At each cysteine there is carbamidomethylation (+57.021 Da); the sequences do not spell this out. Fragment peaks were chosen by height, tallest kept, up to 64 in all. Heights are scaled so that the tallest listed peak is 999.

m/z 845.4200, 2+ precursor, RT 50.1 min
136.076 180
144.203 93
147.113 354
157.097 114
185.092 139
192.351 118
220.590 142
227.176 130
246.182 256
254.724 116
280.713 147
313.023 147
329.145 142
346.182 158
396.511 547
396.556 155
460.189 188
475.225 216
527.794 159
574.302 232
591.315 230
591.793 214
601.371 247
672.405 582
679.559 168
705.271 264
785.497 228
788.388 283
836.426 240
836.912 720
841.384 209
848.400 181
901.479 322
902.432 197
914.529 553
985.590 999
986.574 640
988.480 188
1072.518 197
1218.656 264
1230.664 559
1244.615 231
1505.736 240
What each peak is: {"y_1 +K": 147.113, "y_2 +V": 246.182, "y_5 +QQV": 601.371, "y_6 +A": 672.405, "y_7 +L": 785.497, "y_8 +E": 914.529, "y_11 +NMA": 1230.664, "y_14 +SGM": 1505.736, "b_2 +SP": 185.092, "b_4 +SG": 329.145, "b_5 +M": 460.189, "b_7 +NM": 705.271, "a_2": 157.097, "precursor-H2O 2+": 836.426, "precursor-NH3 2+": 836.912}
Top hit: SPSGMNMAELAQQVVK
Estimated probability: 99%
Modifications: none
Calculated monoisotopic mass: 1688.8226 Da
Mass error: +1.7 ppm
Matched intensity: 41%
Bond coverage: 10 of 15
Species: Homo sapiens
Neutral mass: 1688.825 Da

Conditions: The sample was prepared from Homo sapiens. Fragmentation by HCD.